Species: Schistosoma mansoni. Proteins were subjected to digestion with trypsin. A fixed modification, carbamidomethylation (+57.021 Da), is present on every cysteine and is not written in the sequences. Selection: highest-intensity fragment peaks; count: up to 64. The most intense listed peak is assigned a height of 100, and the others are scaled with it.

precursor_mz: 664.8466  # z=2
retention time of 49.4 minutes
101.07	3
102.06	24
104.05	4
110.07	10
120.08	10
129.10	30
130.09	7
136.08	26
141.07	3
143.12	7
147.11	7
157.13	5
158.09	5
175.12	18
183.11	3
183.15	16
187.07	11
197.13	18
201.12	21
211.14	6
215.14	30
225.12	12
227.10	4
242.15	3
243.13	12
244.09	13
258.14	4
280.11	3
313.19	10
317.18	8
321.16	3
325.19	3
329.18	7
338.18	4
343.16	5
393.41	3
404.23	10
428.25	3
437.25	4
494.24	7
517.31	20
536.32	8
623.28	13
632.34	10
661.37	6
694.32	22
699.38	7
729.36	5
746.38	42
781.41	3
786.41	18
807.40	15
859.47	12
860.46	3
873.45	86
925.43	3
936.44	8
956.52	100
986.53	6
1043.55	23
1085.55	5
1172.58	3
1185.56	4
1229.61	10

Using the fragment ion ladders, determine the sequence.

The precursor ion at m/z 664.8466 carries charge 2+, so its neutral mass is 1327.679 Da.

y ladder, starting at 19.018 for water plus a proton, read from the C-terminus:
y1 175.12: +156.10 = R
y2 338.18: +163.06 = Y
y3 437.25: +99.07 = V
y4 536.32: +99.07 = V
y5 699.38: +163.06 = Y
y6 786.41: +87.03 = S
y7 873.45: +87.04 = S
y8 986.53: +113.08 = L/I
y9 1043.55: +57.02 = G
y 1229.61: +186.06 = possibly W, or A + D, or E + G
Remaining mass between the last y ion and MH+: 99.08 = V

Reading, N- to C-terminus: V{186.06}GLSSYVVYR (unresolved stretches are given as masses). I and L are not distinguished.

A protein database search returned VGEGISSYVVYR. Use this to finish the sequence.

186.06 = GE (calculated 186.064)
Peptide mass: 1327.677 Da (calculated).

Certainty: secure, 99%
Peak assignments: 102.06 E immonium, 129.10 a2, 136.08 Y immonium, 158.09 y1-NH3, 175.12 y1, 244.09 internal-GEG, 258.14 a3, 321.16 y2-NH3, 338.18 y2, 343.16 b4, 437.25 y3, 536.32 y4, 699.38 y5, 786.41 y6, 873.45 y7, 986.53 y8, 1043.55 y9, 1229.61 y11
Further peaks fit a co-eluting peptide: KDLENANASLELAETSMR (3+, m/z 664.66): 494.24 y4, 623.28 y5, 694.32 y6, 807.40 y7, 936.44 y8